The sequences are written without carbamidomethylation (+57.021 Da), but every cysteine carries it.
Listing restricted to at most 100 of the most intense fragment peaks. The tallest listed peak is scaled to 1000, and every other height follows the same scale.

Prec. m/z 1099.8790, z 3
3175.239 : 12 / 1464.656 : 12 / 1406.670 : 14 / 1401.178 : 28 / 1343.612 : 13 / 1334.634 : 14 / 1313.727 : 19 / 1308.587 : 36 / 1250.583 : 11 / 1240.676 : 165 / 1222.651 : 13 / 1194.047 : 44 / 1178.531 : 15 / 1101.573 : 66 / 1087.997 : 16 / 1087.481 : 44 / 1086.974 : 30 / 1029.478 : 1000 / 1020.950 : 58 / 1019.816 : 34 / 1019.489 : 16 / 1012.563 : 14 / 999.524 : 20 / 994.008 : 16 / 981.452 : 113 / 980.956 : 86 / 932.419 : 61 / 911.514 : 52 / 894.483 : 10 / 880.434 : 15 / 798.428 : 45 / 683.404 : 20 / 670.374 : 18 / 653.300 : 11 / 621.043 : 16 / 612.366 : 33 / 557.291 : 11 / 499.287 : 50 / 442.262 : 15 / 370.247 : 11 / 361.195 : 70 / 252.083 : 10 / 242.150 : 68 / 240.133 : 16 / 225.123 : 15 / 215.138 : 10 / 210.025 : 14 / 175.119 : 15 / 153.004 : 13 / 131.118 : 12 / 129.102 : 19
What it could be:
  IQKELADITLDPPPNCSAGPKGDNIYEWR	near certain
Mods: only the fixed ones
Chemical formula: C145H225N39O47S
Mass error: +0.5 ppm
Matched intensity: 85%
Cleavages seen: 17 of 28
Protein match: Ubiquitin-conjugating enzyme E2 E1 (UBE2E1, P51965)
Taxon: Homo sapiens
Precursor neutral mass: 3296.615 Da
Residues the ladder does not order: I1-Q2, P14-A18, G19-D23, N24-I25, Y26-E27
Fragment annotation: 175.119 y1 | 215.138 IT internal | 225.123 b2-NH3 | 242.150 b2 | 361.195 y2 | 370.247 b3 | 442.262 KELA internal | 499.287 b4 | 612.366 b5 | 653.300 y4 | 683.404 b6 | 798.428 b7 | 880.434 y6 | 894.483 b8-NH3 | 911.514 b8 | 932.419 y16++ | 980.956 y17++ | 981.452 y17++ 13C | 1012.563 b9 | 1019.489 y27+++ | 1019.816 y27+++ 13C | 1020.950 y18-NH3++ | 1029.478 y18++ | 1086.974 y19++ | 1087.481 y19++ 13C | 1194.047 y21++ | 1222.651 b11-H2O | 1240.676 b11 | 1250.583 y22++ | 1334.634 y11 | 1343.612 y24++

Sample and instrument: The sample was taken from Homo sapiens. A method paper presenting a Bayesian model for differential expression in labelling-based quantitative proteomics, which analyses peptide-level ratios. These runs belong to a benchmark in which the UPS1 standard protein mixture was spiked in at different amounts, so the differential expression states are known. Experimental condition: material: UPS1 protein standard spike-in; dose: 600 fmol UPS1; method: Q Exactive shotgun LC-MS/MS. The sample was digested using trypsin. Fragmentation: HCD.